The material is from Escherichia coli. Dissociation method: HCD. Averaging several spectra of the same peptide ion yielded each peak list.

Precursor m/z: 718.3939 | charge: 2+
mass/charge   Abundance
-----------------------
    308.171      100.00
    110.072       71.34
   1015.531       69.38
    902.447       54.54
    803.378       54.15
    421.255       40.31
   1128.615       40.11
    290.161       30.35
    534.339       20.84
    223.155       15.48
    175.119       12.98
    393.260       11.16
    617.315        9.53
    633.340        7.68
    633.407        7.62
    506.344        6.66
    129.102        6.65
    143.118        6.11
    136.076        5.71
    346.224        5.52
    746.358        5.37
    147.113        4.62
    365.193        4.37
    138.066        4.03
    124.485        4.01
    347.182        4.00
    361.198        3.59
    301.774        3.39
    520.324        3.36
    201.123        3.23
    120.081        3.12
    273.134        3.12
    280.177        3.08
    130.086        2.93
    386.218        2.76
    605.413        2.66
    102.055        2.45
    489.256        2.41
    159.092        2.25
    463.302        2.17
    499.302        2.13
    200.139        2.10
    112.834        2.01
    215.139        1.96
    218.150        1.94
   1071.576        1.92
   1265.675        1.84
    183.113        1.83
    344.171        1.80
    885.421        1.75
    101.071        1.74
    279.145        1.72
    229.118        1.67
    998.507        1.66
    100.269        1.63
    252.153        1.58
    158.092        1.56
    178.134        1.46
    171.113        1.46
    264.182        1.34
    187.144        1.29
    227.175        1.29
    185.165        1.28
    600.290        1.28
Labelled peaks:
308.171	b3
110.072	H immonium
1015.531	y8
902.447	y7
803.378	y6
421.255	b4
1128.615	y9
290.161	b3-H2O
534.339	b5
175.119	y1
393.260	a4
617.315	y4
633.340	y10^2
633.407	b6
506.344	a5
143.118	a2
746.358	y5
361.198	y2
280.177	a3
605.413	a6
102.055	E immonium
489.256	y3
159.092	W immonium
463.302	HLLV internal
1265.675	y10
344.171	y2-NH3
885.421	y7-NH3
101.071	Q immonium
998.507	y8-NH3
158.092	y1-NH3
171.113	b2
227.175	LL internal
600.290	y4-NH3
Putative peptide: GLHLLVGEQQWR (prob. 99%)
Modifications: none; Chemical formula: C65H102N20O17; Monoisotopic mass: 1434.7732 Da; Explained intensity: 85%; Bond coverage: 10 of 11